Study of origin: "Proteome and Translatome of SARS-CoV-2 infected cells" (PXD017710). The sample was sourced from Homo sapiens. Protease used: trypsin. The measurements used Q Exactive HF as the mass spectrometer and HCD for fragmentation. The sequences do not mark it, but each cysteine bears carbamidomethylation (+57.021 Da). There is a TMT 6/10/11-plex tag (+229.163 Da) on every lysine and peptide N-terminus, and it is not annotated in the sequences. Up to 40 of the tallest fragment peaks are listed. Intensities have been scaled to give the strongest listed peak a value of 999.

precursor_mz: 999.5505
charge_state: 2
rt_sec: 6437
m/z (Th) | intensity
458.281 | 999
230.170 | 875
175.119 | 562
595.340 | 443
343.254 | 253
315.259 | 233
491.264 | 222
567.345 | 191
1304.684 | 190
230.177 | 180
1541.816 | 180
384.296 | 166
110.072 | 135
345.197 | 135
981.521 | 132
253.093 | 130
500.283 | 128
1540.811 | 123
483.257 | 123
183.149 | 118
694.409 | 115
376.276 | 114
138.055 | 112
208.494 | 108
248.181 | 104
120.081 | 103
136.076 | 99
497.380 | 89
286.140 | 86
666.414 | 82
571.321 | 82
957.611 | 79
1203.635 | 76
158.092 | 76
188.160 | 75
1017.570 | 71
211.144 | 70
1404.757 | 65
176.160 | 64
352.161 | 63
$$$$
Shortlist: {"IDHVTGEIFSVAPLDR": "99%"}
Formula: C87[13C]4H145N22[15N]O27
Monoisotopic mass: 1997.0785 Da
Error: +4.0 ppm
Matched intensity: 77%
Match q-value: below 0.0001
Protein: Cadherin-17 (CDH17, Q12864)
Measured neutral mass: 1997.086 Da
Order not fixed by the main ion series: G6-E7, I8-V11, P13-D15
Fragment assignments:
mz,ion
458.28,b2
230.17,tag ion
175.12,y1
595.34,b3
343.25,b1
315.26,a1
567.35,a3
1304.68,y12
1541.82,y14 isotope
110.07,imm. H
981.52,b7
253.09,int(DH)
500.28,y4
1540.81,y14
483.26,y4-NH3
183.15,int(PL-CO)
694.41,b4
120.08,imm. F
666.41,a4
571.32,y5
1203.64,y11
158.09,y1-NH3
1017.57,y9
211.14,int(PL)
352.16,int(DHV)